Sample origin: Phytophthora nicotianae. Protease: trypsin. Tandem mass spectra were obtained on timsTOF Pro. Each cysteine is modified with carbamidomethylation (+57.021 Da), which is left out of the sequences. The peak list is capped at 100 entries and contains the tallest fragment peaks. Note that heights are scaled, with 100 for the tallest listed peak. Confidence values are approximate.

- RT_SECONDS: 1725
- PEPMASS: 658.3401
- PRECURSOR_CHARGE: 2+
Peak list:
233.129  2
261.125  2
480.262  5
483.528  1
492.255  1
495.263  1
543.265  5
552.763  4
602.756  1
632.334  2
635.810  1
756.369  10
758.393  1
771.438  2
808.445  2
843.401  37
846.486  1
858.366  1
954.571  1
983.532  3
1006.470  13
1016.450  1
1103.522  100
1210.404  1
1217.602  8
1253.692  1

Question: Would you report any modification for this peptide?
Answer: Modifications to report: none.

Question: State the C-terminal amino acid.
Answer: Arginine [R].

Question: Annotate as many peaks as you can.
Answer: 480.262: y4; 756.369: y6; 843.401: y7; 1006.470: y8; 1103.522: y9; 543.265: y9-H2O^2; 233.129: internal-PY-CO; 261.125: internal-PY

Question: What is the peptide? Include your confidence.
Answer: VIPYSFEYAAR
Est. probability: 0.99

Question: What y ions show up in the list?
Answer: y4, y6, y7, y8 and y9.

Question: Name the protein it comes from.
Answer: Transmembrane 9 superfamily member (AM587_10009140, A0A0W8C3Z3), residues 198 to 208 (not unique: other genes encoding it, 2).

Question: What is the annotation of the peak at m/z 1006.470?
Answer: Identity of m/z 1006.470: y8 - the last 8 residues (YSFEYAAR), charge 1+.